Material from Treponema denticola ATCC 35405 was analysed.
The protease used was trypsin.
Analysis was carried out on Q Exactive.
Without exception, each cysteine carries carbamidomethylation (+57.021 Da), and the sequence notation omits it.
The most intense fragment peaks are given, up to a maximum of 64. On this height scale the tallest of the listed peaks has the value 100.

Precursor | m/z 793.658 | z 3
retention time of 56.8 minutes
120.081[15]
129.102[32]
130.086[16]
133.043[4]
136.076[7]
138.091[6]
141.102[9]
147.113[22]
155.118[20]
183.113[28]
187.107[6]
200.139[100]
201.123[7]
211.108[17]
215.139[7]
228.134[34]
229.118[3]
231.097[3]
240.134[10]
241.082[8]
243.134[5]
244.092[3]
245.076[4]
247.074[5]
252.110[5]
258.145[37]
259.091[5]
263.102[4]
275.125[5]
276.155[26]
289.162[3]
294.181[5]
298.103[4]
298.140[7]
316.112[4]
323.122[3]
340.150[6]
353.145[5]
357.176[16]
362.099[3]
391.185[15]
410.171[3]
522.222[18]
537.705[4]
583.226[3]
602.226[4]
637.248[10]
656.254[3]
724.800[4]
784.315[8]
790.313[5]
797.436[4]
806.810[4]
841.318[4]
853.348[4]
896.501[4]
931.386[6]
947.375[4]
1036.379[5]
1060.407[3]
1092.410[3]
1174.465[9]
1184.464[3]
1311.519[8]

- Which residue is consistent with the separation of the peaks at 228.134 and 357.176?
  Peak-to-peak difference 129.042; matches glutamate (E), residue mass 129.043.

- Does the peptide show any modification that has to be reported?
  Negative.

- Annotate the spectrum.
  a2 200.139, y2-18 258.145, b2 228.134, y1-18 129.102, y2 276.155, y1 147.113, y4 522.222, b2-17 211.108, y1-17 130.086, b3 357.176, Imm-F 120.081, y3 391.185, y5 637.248, y9 1174.465, y10 1311.519, int. EE-18 241.082, y6 784.315, int. LE-28 215.139, b9 931.386, b3-17 340.150, int. HH 275.125, int. LE 243.134, int. HN 252.110, int. DM 247.074, int. EE 259.091, int. EEG 316.112, int. EEG-18 298.103, y14^2+ 853.348, y16^2+ 947.375, b13^2+ 724.800, int. FD 263.102, int. DE 245.076, int. FFD 410.171, int. DMD 362.099, int. EE-28 231.097, int. NE 244.092

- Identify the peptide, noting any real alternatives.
  NLEEGMGAEHHNEFFDMDEK (firm)